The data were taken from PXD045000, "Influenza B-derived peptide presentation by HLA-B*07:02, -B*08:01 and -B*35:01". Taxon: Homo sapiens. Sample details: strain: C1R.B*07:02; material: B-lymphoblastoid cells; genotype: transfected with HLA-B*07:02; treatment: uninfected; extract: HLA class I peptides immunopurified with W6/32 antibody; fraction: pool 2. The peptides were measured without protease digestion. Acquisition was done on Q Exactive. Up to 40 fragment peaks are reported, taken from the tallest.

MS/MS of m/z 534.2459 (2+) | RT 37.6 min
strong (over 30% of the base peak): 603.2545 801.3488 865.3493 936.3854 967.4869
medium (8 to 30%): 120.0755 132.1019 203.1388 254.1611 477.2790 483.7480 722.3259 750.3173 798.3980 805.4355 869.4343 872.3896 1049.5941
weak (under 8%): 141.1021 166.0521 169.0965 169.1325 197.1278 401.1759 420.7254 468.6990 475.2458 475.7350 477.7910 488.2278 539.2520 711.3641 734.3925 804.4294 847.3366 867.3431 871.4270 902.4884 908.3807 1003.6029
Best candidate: RPSM(ox)DFDAL
ID confidence: 0.99
Close rivals: none close
PTMs: oxidation on M4
Theoretical neutral mass: 1066.4753 Da
Precursor mass error: +1.8 ppm
Cleavages seen: 6 of 8
Source protein: Dihydroxyacetone phosphate acyltransferase (GNPAT, O15228)
Neutral mass: 1066.477 Da
Stretches of unproven order: R1-P2, S3-M4
Annotation:
y1	132.1019
y2	203.1388
b2	254.1611
b4	488.2278
b5	603.2545
b6	750.3173
b7	865.3493
b8	936.3854
b8 2+	468.6990
b7-CH4SO	801.3488
b7-H2O	847.3366
b8-CH4SO	872.3896
a6	722.3259